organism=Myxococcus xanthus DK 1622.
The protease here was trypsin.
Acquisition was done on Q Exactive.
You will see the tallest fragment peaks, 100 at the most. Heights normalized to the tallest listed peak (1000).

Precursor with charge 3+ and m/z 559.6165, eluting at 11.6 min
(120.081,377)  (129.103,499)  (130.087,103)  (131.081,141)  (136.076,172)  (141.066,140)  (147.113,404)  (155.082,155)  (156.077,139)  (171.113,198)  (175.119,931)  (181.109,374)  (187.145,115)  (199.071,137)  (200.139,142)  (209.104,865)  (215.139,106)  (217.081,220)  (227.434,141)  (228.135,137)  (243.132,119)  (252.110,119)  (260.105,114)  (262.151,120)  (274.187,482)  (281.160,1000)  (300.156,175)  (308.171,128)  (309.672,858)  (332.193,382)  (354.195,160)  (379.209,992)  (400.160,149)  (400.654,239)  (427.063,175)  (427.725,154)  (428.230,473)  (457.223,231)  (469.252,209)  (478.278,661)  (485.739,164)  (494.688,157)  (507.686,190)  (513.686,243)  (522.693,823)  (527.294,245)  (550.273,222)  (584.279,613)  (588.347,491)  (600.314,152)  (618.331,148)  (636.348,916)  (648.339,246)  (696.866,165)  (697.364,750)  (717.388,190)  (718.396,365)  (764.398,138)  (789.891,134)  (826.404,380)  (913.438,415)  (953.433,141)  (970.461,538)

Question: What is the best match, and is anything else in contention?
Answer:
1) HAVAVTGAGSELDNHAK (secure, 99%)

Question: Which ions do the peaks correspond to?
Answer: 147.113 = y1, 469.252 = y4, 584.279 = y5, 697.364 = y6, 826.404 = y7, 913.438 = y8, 457.223 = y8++, 970.461 = y9, 209.104 = b2, 308.171 = b3, 379.209 = b4, 478.278 = b5, 636.348 = b7, 354.195 = b8++, 764.398 = b9, 129.103 = y1-H2O, 130.087 = y1-NH3, 200.139 = y2-H2O, 953.433 = y9-NH3, 281.160 = b6-H2O++, 618.331 = b7-H2O, 309.672 = b7-H2O++, 181.109 = a2, 171.113 = internal AV, 199.071 = internal SE-H2O, 215.139 = internal EL-CO, 217.081 = internal SE, 243.132 = internal EL, 252.110 = internal NH

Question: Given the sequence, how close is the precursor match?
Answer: Error -0.1 ppm vs. calculated m/z 559.6165.

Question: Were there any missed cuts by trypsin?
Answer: No.

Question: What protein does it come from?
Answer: Glucose-6-phosphate isomerase (pgi, Q1CX51), residues 205 to 221.

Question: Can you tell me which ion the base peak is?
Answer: The signal at m/z 281.160 corresponds to b6-H2O++, namely the first 6 residues (HAVAVT), charge 2+ after loss of water.